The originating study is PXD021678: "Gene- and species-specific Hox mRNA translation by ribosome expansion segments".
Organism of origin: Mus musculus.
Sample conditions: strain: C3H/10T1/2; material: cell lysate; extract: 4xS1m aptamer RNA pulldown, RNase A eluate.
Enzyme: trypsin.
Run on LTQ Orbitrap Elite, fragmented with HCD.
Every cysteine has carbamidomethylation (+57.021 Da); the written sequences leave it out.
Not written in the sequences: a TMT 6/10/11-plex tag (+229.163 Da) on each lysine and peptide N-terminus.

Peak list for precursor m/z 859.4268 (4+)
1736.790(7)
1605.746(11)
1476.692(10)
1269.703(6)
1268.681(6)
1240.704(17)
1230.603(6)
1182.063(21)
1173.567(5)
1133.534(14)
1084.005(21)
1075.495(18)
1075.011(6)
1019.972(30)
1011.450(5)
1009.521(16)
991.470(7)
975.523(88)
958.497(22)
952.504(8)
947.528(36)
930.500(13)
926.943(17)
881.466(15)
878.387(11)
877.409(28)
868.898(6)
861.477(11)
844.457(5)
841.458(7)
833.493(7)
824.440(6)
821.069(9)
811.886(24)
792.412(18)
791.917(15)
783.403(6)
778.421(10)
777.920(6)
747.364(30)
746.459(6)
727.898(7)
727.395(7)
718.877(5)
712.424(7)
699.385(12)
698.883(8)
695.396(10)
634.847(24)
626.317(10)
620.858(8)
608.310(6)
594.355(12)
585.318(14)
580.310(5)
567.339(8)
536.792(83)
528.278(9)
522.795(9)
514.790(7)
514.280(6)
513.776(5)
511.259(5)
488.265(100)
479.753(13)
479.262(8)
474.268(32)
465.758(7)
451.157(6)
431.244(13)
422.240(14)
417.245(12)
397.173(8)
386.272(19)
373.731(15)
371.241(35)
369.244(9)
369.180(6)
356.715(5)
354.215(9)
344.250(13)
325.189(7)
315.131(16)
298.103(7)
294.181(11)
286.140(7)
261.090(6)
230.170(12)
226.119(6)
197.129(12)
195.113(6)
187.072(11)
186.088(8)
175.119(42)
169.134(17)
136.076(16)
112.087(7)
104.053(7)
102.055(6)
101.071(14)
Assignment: RPQYSNPPVQGEVMEGAD(-18.01)NQGAGEQGRPVR
ID confidence: leaning
Precursor neutral mass: 3433.678 Da
Peaks accounted for:
| m/z | ion |
|---|---|
| 101.071 | imm Q |
| 102.055 | imm E |
| 104.053 | imm M |
| 112.087 | imm R-NH3 |
| 136.076 | imm Y |
| 169.134 | internal PV-CO |
| 175.119 | y1 |
| 186.088 | internal QG |
| 187.072 | internal GE |
| 195.113 | internal PP |
| 197.129 | internal PV |
| 226.119 | internal PQ |
| 230.170 | cleaved tag |
| 261.090 | internal ME |
| 286.140 | internal GEV |
| 294.181 | internal PPV |
| 315.131 | internal QGE |
| 325.189 | internal PVQ |
| 354.215 | y3-NH3 |
| 356.715 | y6++ |
| 371.241 | y3 |
| 386.272 | b1 |
| 422.240 | b5-H2O++ |
| 431.244 | b5++ |
| 479.262 | b6-H2O++ |
| 479.753 | b6-NH3++ |
| 488.265 | b6++ |
| 513.776 | y10++ |
| 514.280 | y10++ iso1 |
| 528.278 | b7-NH3++ |
| 536.792 | b7++ |
| 567.339 | y5-NH3 |
| 585.318 | b8++ |
| 594.355 | b3-NH3 |
| 626.317 | y12-NH3++ |
| 634.847 | b9++ |
| 695.396 | y6-NH3 |
| 698.883 | b10++ |
| 699.385 | b10++ iso1 |
| 712.424 | y6 |
| 718.877 | b11-NH3++ |
| 727.395 | b11++ |
| 727.898 | b11++ iso1 |
| 747.364 | y15++ |
| 783.403 | b12-NH3++ |
| 791.917 | b12++ |
| 792.412 | b12++ iso1 |
| 811.886 | y16++ |
| 824.440 | y7-NH3 |
| 841.458 | y7 |
| 844.457 | b5-NH3 |
| 861.477 | b5 |
| 868.898 | y17-NH3++ |
| 877.409 | y17++ |
| 881.466 | y8-NH3 |
| 926.943 | y18++ |
| 947.528 | a6 |
| 952.504 | y9-NH3 |
| 958.497 | b6-NH3 |
| 975.523 | b6 |
| 991.470 | y19++ |
| 1009.521 | y10-NH3 |
| 1011.450 | y20-NH3++ |
| 1019.972 | y20++ |
| 1075.011 | b18-H2O++ |
| 1133.534 | y22++ |
| 1182.063 | y23++ |
| 1230.603 | y24++ |
| 1476.692 | y28++ |
| 1605.746 | y16-NH3 |
| 1736.790 | y17-NH3 |